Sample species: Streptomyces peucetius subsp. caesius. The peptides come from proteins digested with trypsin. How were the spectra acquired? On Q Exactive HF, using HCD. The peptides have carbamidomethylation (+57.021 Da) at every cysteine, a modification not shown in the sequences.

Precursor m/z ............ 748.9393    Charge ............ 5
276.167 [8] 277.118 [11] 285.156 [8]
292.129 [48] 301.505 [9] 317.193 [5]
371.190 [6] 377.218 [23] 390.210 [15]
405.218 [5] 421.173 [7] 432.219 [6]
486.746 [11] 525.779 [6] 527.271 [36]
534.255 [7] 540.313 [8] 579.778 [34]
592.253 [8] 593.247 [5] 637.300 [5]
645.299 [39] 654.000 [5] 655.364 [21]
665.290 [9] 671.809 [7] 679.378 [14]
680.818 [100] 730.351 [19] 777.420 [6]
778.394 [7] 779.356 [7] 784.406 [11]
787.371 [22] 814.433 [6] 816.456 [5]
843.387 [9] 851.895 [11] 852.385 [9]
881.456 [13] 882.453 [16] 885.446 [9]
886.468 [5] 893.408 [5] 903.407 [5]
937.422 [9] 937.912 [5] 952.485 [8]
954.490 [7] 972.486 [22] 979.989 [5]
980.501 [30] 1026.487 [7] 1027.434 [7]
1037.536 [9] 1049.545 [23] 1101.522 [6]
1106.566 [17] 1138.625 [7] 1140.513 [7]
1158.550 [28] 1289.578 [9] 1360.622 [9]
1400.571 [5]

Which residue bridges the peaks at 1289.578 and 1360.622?
The two peaks differ by 71.044; this matches alanine (A), residue mass 71.037.

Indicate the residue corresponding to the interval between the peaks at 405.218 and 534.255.
The difference is 129.037, which corresponds to glutamate (E), residue mass 129.043.

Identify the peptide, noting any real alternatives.
YGAIEMLDAMAHDGLTDSFENVAMGESTEKHNTR
Match confidence: 0.99

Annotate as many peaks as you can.
276.167 [y2]; 390.210 [y3]; 527.271 [y4]; 655.364 [y5]; 784.406 [y6]; 885.446 [y7]; 972.486 [y8]; 486.746 [y8²⁺]; 1101.522 [y9]; 1158.550 [y10]; 579.778 [y10²⁺]; 1289.578 [y11]; 645.299 [y11²⁺]; 1360.622 [y12]; 680.818 [y12²⁺]; 730.351 [y13²⁺]; 787.371 [y14²⁺]; 851.895 [y15²⁺]; 292.129 [b3]; 405.218 [b4]; 534.255 [b5]; 665.290 [b6]; 893.408 [b8]; 671.809 [y12-H2O²⁺]; 843.387 [y15-NH3²⁺]; 377.218 [a4]; 637.300 [a6]; 277.118 [internal-FE]; 285.156 [internal-NVA]; 371.190 [internal-GAIE]